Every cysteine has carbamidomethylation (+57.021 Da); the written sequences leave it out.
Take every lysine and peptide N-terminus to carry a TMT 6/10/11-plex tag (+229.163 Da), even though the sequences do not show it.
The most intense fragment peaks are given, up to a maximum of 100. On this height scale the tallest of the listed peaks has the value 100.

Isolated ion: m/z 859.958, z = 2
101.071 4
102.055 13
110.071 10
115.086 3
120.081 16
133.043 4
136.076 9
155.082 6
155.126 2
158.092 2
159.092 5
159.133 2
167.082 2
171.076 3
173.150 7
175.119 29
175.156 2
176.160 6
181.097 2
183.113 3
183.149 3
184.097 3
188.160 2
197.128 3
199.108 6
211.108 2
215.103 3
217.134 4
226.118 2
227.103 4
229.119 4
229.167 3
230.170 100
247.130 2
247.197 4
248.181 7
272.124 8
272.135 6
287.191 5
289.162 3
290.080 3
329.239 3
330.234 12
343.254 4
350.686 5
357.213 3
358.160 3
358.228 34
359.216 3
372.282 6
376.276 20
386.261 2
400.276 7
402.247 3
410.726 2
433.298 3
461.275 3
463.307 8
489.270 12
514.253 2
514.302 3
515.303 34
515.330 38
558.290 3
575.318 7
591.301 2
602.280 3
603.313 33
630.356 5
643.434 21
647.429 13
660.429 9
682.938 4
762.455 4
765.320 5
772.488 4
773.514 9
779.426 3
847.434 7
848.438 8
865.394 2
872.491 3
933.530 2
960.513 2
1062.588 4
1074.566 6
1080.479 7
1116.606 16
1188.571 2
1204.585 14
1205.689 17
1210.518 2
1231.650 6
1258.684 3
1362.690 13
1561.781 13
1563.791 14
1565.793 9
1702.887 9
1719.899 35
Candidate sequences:
  QMNPFIEDILNR (99%)
PTMs: only the fixed ones
Formula: C73[13C]4H124N19[15N]O22S
Backbone bonds with an ion: 10 of 11
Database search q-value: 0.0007
Measured neutral mass: 1717.901 Da
Interpreted peaks: 101.071 imm(Q) | 102.055 imm(E) | 120.081 imm(F) | 158.092 y1-NH3 | 175.119 y1 | 230.170 whole tag | 272.135 y2-NH3 | 289.162 y2 | 330.234 a1 | 358.160 int. IED | 358.228 b1 | 402.247 y3 | 461.275 a2 | 489.270 b2 | 515.330 y4 | 575.318 a3 | 602.280 int. PFIED | 603.313 b3 | 630.356 y5 | 847.434 b5 | 872.491 y7 | 960.513 b6 | 1116.606 y9 | 1204.585 b8

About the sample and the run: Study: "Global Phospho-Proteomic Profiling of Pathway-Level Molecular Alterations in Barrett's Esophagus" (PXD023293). The sample analysed here came from Homo sapiens. Enzyme: trypsin. Run on Q Exactive HF-X. Peaks come from MaxQuant's processed lists, in which most multiply charged fragments are given as 1+.